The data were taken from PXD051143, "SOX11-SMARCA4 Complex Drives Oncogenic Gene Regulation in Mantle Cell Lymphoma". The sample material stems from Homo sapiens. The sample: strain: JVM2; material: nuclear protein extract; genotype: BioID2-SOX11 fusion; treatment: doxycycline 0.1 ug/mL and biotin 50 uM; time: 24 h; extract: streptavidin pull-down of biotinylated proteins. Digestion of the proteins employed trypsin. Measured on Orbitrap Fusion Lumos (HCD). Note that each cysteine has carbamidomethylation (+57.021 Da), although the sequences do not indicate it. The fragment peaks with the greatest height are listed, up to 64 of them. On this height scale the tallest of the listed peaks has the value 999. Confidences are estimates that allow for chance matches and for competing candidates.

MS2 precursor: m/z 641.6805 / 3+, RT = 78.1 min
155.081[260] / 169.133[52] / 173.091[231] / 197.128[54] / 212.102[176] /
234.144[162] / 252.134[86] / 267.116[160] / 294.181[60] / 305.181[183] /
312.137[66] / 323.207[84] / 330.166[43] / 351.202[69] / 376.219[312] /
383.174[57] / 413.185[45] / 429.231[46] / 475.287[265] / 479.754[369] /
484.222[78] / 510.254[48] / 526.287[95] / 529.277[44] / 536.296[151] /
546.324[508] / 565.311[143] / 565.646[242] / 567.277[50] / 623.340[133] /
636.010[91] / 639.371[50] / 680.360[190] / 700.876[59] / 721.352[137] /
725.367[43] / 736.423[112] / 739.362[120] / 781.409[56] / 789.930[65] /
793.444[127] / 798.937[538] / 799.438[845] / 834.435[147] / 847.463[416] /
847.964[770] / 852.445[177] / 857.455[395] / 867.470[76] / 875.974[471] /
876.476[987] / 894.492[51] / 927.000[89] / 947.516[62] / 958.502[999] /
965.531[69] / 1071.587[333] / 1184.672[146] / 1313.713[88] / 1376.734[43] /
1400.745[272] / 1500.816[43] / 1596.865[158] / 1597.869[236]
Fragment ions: no ion series assigned
Matches: no reliable match